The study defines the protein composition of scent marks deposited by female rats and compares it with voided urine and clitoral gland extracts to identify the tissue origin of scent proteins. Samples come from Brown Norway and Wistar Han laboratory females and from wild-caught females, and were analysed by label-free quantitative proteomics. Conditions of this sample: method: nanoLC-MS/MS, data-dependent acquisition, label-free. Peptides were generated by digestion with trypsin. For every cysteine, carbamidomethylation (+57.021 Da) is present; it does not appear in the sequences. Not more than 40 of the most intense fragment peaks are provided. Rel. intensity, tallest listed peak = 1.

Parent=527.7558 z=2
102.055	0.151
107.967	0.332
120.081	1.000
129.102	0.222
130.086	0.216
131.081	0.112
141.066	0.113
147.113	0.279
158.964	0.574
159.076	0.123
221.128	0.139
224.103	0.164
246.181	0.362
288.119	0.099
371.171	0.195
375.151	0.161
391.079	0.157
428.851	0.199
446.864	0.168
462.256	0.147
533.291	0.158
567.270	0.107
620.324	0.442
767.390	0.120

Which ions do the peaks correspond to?
mz,ion
120.081,imm F
620.324,y6
246.181,y2
147.113,y1
129.102,y1-H2O
130.086,y1-NH3
375.151,internal-SASE
533.291,y5
102.055,a1
462.256,y4
159.076,a2
767.390,y7
288.119,b3

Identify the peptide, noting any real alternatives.
EGTFSASEVK - almost certain